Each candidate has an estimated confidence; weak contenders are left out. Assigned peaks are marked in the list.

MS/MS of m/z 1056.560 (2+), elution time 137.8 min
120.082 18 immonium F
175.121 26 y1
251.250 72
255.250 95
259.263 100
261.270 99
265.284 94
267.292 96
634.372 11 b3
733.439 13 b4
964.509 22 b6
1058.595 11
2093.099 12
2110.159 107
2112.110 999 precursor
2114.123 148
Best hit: (+304.21)-TEVVC(+57.02)APPAAYIDFVR
Certainty: probable
Not ruled out: n/a
Elemental formula: C90[13C]7H151N21[15N]2O27S
Monoisotopic mass: 2111.1046 Da
Matched intensity: 57%
Bonds covered: 4 of 15
Neutral mass: 2111.105 Da
Cleavage: one end was not made by the enzyme

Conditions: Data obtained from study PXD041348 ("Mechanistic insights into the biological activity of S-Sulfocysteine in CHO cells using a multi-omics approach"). The sample originates from Cricetulus griseus. Conditions of this sample: run type: fraction series; strain: CHO-K1 GS; material: cells; extract: tryptic peptides, high pH reversed-phase fraction; fraction: fraction 3. The protease used was trypsin. Acquisition was done on timsTOF Pro.